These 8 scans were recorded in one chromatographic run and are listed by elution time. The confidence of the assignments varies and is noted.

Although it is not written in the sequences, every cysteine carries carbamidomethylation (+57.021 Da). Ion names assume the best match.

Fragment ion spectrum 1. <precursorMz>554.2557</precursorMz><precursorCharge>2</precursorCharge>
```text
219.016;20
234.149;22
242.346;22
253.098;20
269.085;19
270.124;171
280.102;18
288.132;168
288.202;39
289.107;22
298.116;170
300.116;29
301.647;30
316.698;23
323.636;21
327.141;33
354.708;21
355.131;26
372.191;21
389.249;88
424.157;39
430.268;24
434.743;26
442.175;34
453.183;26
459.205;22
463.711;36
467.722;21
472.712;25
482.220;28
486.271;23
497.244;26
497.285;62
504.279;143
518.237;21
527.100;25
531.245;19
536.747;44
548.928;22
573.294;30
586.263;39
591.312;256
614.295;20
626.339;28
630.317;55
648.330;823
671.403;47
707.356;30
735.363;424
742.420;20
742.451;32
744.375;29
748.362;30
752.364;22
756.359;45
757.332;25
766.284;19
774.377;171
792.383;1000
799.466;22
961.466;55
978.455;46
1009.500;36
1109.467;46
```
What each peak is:
288.13,a2
288.20,y2
298.12,b2-18
389.25,y3
442.18,b4-18
486.27,y4-18
504.28,y4
573.29,y5-18
591.31,y5
630.32,y6-18
648.33,y6
735.36,y7
774.38,y8-18
792.38,y8
978.46,y9
Call: EWGSGSDTLR
Probability: 0.99
Precursor error: -2.2 ppm | Bonds covered: 8 of 9 | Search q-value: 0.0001 | Residues the ladder does not order: L9-R10

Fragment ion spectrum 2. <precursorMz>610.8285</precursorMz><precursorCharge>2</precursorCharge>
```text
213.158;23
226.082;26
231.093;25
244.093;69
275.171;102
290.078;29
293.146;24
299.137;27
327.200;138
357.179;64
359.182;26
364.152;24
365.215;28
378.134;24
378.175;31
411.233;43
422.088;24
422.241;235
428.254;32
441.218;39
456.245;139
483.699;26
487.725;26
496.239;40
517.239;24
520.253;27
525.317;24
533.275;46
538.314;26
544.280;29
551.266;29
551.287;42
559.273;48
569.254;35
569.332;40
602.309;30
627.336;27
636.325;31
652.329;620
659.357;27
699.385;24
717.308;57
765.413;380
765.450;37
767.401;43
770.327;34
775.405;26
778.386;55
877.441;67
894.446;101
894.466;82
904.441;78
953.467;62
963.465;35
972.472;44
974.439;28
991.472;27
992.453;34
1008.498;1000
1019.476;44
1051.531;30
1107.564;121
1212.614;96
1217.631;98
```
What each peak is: none made
Call: none found

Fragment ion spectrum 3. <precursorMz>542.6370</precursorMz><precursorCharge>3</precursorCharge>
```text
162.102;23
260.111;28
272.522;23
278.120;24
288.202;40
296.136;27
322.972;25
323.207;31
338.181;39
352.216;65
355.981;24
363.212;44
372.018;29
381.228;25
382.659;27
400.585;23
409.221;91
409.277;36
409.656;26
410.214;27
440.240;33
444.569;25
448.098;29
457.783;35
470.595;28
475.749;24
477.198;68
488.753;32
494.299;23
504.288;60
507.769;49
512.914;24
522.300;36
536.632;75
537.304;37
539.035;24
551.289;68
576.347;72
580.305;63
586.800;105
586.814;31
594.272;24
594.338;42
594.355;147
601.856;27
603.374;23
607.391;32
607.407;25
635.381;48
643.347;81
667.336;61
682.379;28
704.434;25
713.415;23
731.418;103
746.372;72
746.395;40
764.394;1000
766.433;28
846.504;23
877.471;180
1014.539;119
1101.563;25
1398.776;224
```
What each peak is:
288.20,y2
296.14,int ASH
323.21,b3-18
338.18,int SHL
409.22,int IASH
477.20,int PSYE
507.77,y8^2
536.63,precursor-18^3
551.29,y9^2
580.31,y4
586.80,y10^2
594.36,b6-18
643.35,y11^2
667.34,y5
731.42,b7-18
746.37,y6-18
764.39,y6
877.47,y7
1014.54,y8
1101.56,y9
1398.78,y12
Call: QVLIASHLPSYELR
Probability: 0.99
Precursor error: -2.8 ppm | Bonds covered: 10 of 13 | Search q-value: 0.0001 | Residues the ladder does not order: Q1-V2, Y11-E12, L13-R14

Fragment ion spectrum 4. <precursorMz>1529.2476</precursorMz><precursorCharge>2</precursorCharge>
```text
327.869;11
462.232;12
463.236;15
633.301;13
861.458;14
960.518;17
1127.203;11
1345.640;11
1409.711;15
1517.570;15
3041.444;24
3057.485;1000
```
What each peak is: none made
Call: not identified

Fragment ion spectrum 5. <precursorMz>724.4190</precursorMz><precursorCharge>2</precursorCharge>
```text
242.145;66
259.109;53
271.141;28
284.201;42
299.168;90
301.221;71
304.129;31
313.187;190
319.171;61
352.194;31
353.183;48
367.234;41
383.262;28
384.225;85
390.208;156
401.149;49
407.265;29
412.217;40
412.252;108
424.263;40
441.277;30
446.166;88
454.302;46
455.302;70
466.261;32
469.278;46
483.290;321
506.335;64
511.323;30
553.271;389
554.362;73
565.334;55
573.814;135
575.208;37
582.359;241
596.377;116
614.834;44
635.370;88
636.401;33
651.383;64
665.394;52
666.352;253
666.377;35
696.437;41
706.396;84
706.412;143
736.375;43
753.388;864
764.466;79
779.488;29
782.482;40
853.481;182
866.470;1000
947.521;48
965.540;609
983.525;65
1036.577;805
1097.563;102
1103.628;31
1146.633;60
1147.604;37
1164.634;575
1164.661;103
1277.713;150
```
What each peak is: none made
Call: no reliable match

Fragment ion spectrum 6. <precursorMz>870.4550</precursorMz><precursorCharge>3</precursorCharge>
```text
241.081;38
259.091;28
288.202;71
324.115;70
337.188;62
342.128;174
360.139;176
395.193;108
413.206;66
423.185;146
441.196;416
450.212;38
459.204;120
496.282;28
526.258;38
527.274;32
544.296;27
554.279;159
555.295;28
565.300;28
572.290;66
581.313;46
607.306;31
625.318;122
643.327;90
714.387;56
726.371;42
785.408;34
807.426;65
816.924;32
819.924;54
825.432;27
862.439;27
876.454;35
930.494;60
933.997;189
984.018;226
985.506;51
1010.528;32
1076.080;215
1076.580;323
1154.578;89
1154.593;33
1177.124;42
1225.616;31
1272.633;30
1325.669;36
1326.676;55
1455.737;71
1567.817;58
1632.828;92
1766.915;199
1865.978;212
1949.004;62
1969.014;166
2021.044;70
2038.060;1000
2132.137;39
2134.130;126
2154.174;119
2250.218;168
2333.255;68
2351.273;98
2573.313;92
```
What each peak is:
241.08,b2-18
259.09,b2
288.20,y2
342.13,b3-18
360.14,b3
441.20,b4-18
459.20,b4
544.30,a5
554.28,b5-18
572.29,b5
625.32,b6-18
643.33,b6
726.37,b7-18
819.92,y15^2
825.43,b8-18
930.49,y8
984.02,y18^2
1010.53,y19-18^2
1076.08,y20^2
1076.58,y20^2+i
1154.59,y10
1225.62,y11
1326.68,y12
1567.82,y14
1766.92,y16
1865.98,y17
1949.00,y18-18
2021.04,y19-17
2038.06,y19
2134.13,y20-17
2250.22,y21
2333.26,y22-18
2351.27,y22
Call: EETVLATVQALQTASHLSQQADLR
Probability: 0.99
Precursor error: -1.0 ppm | Bonds covered: 14 of 23 | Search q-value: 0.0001 | Residues the ladder does not order: L11-Q12, S15-H16, L17-D22, L23-R24

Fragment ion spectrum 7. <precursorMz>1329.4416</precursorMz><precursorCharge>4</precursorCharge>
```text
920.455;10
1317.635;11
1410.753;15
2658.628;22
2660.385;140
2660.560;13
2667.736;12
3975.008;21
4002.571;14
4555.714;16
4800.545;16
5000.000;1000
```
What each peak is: none made
Call: no reliable match

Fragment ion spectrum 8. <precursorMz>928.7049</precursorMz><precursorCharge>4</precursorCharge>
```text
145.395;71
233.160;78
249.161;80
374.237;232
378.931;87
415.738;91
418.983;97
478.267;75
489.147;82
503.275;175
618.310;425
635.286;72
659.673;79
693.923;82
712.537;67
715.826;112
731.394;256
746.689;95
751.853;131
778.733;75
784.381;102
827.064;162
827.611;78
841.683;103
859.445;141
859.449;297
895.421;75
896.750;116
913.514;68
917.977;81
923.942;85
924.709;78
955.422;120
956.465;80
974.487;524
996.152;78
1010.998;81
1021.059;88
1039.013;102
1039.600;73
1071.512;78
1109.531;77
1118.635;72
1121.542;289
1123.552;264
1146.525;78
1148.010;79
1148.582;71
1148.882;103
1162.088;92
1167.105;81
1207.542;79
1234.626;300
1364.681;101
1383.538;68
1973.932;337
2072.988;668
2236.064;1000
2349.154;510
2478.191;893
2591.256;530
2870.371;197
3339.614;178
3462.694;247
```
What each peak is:
374.24,y3
503.28,y4
618.31,y5
731.39,y6
751.85,b12^2
859.45,y7
956.47,y8-18
974.49,y8
1109.53,b18-18^2
1121.54,y9
1234.63,y10
1973.93,b16
2072.99,b17
2236.06,b18
2349.15,b19
2478.19,b20
2591.26,b21
Call: IHHELNQFCSVHTLQEVYIELFDQIDENLK
Probability: 0.90
Precursor error: -3.6 ppm | Bonds covered: 13 of 29 | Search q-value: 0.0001 | Residues the ladder does not order: I1-H12, T13-E16, N28-K30

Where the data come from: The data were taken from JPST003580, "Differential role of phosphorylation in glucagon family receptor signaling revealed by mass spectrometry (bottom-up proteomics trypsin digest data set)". The sample was taken from Homo sapiens. Proteolysis: trypsin.